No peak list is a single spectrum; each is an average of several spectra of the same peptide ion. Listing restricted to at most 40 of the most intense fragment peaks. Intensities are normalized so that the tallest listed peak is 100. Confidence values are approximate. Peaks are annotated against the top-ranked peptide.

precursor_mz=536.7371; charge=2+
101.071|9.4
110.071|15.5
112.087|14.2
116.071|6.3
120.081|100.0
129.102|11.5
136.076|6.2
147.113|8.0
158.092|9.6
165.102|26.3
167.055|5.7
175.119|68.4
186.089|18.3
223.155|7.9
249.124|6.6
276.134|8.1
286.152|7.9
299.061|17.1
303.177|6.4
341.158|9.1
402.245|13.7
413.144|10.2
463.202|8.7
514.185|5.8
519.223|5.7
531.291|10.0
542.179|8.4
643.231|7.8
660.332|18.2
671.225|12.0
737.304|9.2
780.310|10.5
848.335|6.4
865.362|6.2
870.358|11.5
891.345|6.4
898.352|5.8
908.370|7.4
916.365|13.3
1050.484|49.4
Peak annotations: Q immonium at 101.071; R-NH3 immonium at 112.087; F immonium at 120.081; y1-NH3 at 158.092; y1 at 175.119; b2 at 276.134; y2-NH3 at 286.152; y2 at 303.177; y3 at 402.245; b3 at 413.144; y7^2 at 463.202; a4 at 514.185; y4 at 531.291; b4 at 542.179; a5 at 643.231; y5 at 660.332; b5 at 671.225; y6-NH3 at 780.310; a7 at 870.358; b7 at 898.352; y7-NH3 at 908.370
Plausible peptides:
* FQDEEVQR with a sodium ion in place of a proton (+21.982 Da) (unlocalised): near certain
Protein match: Chaperone protein DnaK (dnaK, P0A6Y8) | Location: 77-84 | Protein's organism: Escherichia coli

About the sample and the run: Organism: Escherichia coli. Precursors were fragmented using HCD.